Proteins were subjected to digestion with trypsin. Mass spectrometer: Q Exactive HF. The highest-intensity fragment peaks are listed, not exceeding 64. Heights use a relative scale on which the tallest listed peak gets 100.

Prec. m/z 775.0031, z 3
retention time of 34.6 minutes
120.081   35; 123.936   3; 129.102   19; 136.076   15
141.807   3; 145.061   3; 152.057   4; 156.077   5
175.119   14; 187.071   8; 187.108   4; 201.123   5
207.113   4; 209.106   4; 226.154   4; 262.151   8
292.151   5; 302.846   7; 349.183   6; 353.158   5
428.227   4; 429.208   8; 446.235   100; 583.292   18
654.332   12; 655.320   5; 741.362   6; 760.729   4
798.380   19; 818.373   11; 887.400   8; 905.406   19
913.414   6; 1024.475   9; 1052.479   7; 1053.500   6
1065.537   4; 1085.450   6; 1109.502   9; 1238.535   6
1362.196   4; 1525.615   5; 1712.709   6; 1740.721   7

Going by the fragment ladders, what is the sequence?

The precursor has m/z 775.0031 and charge 3+, which gives a neutral mass of 2321.987 Da.

Series: y; read from: C-terminus; start: water plus a proton (19.018):
y1 175.119: +156.101 = R
y2 262.151: +87.032 = S
y3 349.183: +87.032 = S
y4 446.235: +97.052 = P
y5 583.292: +137.057 = H
y6 654.332: +71.040 = A
y7 741.362: +87.030 = S
y8 798.380: +57.018 = G
y9 913.414: +115.034 = D
y11 1085.450: +172.036 = maybe D + G; order not shown
The whole peptide (MH+) lies 1237.54 above the last y ion, matching a gap (residues unknown)

Reading from the N-terminal end, the b series starts at a proton (1.007):
b 187.071: +186.064 = maybe W, or A + D, or E + G; order not shown
b 655.320: +468.249 = a gap (residues unknown)
b 818.373: +163.053 = Y
b 905.406: +87.033 = S
b 1052.479: +147.073 = F
b 1109.502: +57.023 = G
b 1238.535: +129.033 = E
b 1525.615: +287.080 = a gap (residues unknown)
b 1740.721: +215.106 = maybe N + T, or Q + S; order not shown

So far the sequence reads [186.064 Da][468.249 Da]YSFGE[172.036 Da]DGSAHPSSR, with masses in place of the unread parts.

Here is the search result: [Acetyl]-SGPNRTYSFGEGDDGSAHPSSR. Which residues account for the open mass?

Gap 186.064 -> [Acetyl]-SG (186.064)
Gap 468.249 -> PNRT (468.244)
Gap 172.036 -> GD (172.048)
Peptide mass: 2321.990 Da (calculated).

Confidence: secure, 99%
Fragment annotation: F immonium at 120.08, Y immonium at 136.08, int GS at 145.06, y1+ at 175.12, b2+ at 187.07, y2+ at 262.15, y5++ at 292.15, y3+ at 349.18, int GSAH at 353.16, y4-H2O+ at 428.23, y4-NH3+ at 429.21, y4+ at 446.24, y5+ at 583.29, y6+ at 654.33, b6+ at 655.32, y7+ at 741.36, y8+ at 798.38, b7+ at 818.37, b8-H2O+ at 887.40, b8+ at 905.41, y9+ at 913.41, b9+ at 1052.48, y11+ at 1085.45, b10+ at 1109.50, b11+ at 1238.54, b14+ at 1525.62, a17+ at 1712.71, b17+ at 1740.72